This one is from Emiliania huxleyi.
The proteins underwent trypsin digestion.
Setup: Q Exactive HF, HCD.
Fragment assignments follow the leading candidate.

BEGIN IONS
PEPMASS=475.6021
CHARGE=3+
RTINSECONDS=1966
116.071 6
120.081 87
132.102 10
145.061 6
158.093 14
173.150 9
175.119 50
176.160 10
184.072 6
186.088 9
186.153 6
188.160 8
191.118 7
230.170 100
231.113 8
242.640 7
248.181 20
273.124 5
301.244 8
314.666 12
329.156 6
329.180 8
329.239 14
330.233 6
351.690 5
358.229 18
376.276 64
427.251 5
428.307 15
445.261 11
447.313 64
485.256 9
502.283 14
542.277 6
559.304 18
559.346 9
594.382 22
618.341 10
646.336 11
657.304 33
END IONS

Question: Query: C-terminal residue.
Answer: Residue: lysine (K).

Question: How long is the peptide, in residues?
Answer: 10 amino acid residues.

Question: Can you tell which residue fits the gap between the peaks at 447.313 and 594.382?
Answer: Delta = 147.069; match: phenylalanine (F) (residue mass 147.068).

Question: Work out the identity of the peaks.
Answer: 376.276 [y1] | 447.313 [y2] | 594.382 [y3] | 358.229 [b1] | 445.261 [b2] | 502.283 [b3] | 559.304 [b4] | 646.336 [b5] | 427.251 [b2-H2O] | 485.256 [b3-NH3] | 542.277 [b4-NH3] | 330.233 [a1] | 618.341 [a5] | 145.061 [internal SG] | 158.093 [internal GQ-CO] | 186.088 [internal GQ] | 120.081 [imm(F)] | 230.170 [cleaved tag]

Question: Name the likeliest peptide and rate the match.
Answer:
1. [TMT6plex]-QSGGSGQFAK[TMT6plex] (firm)

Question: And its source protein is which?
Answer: Tr-type G domain-containing protein (EHUX00137_LOCUS10795, A0A7S3RYX1), residues 576 to 585; the same sequence is also encoded elsewhere (other genes: 1).

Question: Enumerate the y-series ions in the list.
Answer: y1, y2 and y3.

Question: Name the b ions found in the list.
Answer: b1, b2, b3, b4 and b5.